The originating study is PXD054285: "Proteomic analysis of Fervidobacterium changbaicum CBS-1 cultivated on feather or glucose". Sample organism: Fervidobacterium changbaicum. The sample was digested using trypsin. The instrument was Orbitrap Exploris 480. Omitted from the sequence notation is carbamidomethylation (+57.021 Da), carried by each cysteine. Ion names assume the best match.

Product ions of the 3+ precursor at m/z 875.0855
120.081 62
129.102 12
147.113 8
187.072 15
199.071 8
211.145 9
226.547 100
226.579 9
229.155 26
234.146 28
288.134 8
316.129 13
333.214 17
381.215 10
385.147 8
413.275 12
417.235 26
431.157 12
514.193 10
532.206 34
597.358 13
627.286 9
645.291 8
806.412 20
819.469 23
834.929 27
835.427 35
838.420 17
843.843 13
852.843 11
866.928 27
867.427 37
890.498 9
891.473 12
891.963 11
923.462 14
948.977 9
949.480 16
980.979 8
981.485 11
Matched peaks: {"147.11": "y1 +K", "234.15": "y2 +S", "333.21": "y3 +V", "819.47": "y7", "890.50": "y8 +A", "838.42": "y15(2+)", "866.93": "y16(2+) +G", "923.46": "y17(2+) +I", "980.98": "y18(2+) +D", "187.07": "b2 +EG", "129.10": "y1-18", "806.41": "y15-64(2+)", "834.93": "y16-64(2+)", "891.47": "y17-64(2+)", "948.98": "y18-64(2+)", "316.13": "b3-18", "431.16": "b4-18", "532.21": "b5-18", "645.29": "b6-18", "120.08": "imm(F)", "835.43": "y16-64(2+) 13C", "867.43": "y16(2+) 13C", "949.48": "y18-64(2+) 13C", "981.49": "y18(2+) 13C"}
Interpretation: EGFDTIDIGPGLM(+15.99)SM(+15.99)HAPFELVSK
Match confidence: 0.90
Competing matches: none in contention
Modified residues: oxidation on M13 and oxidation on M15
Chemical formula: C116H179N27O38S2
Monoisotopic mass: 2622.2346 Da
Precursor mass error: +0.0 ppm
Source protein: M18 family aminopeptidase (CBS1_02125, A0ABX5QQN0)
Order not shown by the fragments: E1-G2, F3-I6, P10-H16, P18-L21